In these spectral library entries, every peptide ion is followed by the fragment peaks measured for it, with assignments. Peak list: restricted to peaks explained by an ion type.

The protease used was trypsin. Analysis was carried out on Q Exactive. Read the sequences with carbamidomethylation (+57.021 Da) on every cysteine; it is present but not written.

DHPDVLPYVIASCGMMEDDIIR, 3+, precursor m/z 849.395
175.119 [617][y1] 253.093 [209][b2] 288.203 [163][y2] 401.287 [177][y3] 516.314 [141][y4] 564.242 [193][b5] 631.342 [167][y5] 677.325 [846][b6]
760.385 [160][y6] 891.426 [659][y7] 937.441 [811][b8] 1022.463 [121][y8] 1036.512 [1000][b9] 1079.485 [901][y9] 1149.595 [129][b10] 1239.513 [124][y10]
1326.547 [415][y11] 1327.549 [446][y11 13C] 1397.581 [145][y12]
Conf.: 0.99